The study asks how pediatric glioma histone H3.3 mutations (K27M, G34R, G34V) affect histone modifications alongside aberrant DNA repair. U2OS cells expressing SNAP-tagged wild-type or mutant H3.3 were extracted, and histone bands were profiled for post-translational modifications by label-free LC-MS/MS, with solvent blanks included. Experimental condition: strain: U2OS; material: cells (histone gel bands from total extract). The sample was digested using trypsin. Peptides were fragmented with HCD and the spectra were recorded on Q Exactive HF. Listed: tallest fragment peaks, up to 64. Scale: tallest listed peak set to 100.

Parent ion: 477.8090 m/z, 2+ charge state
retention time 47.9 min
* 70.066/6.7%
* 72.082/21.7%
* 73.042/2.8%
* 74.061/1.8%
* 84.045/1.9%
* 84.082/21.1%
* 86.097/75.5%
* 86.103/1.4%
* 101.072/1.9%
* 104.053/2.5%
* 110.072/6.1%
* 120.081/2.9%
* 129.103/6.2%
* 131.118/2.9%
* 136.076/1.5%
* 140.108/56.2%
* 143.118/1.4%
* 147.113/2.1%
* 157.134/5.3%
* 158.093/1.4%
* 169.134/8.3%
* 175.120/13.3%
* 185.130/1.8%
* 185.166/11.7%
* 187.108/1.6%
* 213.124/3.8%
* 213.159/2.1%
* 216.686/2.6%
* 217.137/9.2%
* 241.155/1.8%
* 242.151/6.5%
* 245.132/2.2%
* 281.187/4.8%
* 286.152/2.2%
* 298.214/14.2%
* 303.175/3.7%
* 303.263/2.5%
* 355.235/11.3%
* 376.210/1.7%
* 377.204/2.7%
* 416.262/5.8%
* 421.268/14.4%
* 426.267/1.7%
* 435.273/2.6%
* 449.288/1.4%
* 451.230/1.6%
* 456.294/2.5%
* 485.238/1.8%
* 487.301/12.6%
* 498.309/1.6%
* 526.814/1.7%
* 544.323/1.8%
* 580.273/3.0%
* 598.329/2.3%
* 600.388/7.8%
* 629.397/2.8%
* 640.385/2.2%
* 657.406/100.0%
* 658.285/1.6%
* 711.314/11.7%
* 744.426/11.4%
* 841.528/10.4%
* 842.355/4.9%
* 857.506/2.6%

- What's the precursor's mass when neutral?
  953.603 Da [(m/z − 1.00728) × 2].

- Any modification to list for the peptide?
  Yes, report propionylation on K2.

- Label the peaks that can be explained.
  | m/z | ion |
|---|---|
| 175.120 | y1 +R |
| 303.175 | y2 +Q |
| 416.262 | y3 +L |
| 487.301 | y4 +A |
| 600.388 | y5 +L |
| 657.406 | y6 +G |
| 841.528 | y7 +K[Propionyl] |
| 421.268 | y7++ |
| 298.214 | b2 +LK[Propionyl] |
| 355.235 | b3 +G |
| 158.093 | y1-NH3 |
| 286.152 | y2-NH3 |
| 640.385 | y6-NH3 |
| 281.187 | b2-NH3 |
| 157.134 | internal-LA-CO |
| 185.130 | internal-LA |
| 242.151 | internal-K[Propionyl]G |
| 84.045 | immonium Q-NH3 |
| 86.097 | immonium L/I |
| 101.072 | immonium Q |

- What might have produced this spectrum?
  {"LK[Propionyl]GLALQR": 0.90}

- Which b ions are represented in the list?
  b2 and b3.

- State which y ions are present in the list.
  y1, y2, y3, y4, y5, y6 and y7.

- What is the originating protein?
  Spectrin alpha chain, non-erythrocytic 1 (SPTAN1, Q13813), residues 240 to 247.